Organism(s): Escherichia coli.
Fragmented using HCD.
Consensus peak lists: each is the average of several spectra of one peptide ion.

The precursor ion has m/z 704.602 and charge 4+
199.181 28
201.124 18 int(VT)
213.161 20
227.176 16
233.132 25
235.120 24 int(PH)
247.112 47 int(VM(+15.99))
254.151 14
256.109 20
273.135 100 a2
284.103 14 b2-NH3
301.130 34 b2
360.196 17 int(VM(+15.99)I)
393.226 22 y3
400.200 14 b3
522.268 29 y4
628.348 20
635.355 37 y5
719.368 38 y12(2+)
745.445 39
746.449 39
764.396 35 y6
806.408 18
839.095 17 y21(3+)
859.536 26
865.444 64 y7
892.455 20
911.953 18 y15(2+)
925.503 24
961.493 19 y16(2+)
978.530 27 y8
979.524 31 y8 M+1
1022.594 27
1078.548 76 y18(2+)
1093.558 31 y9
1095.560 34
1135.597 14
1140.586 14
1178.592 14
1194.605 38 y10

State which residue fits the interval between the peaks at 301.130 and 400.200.
It works out to 99.070, which fits valine (V) (residue mass 99.068).

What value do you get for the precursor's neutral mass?
(m/z − 1.00728) × 4 = 2814.379 Da.

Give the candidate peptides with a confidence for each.
NWVM(+15.99)IPHVTHFDKTDITELEAFR
Conf.: 99%

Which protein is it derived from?
Dihydrolipoyllysine-residue acetyltransferase component of pyruvate dehydrogenase complex (aceF, P06959), residues 419 to 441.

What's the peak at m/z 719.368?
m/z 719.368: y12(2+), the last 12 residues (DKTDITELEAFR), charge 2+.

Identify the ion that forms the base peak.
That's a2 at m/z 273.135, in other words the first 2 residues (NW), charge 1+, minus CO.

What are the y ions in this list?
y3, y4, y5, y6, y7, y8, y9, y10, y12, y15, y16, y18 and y21.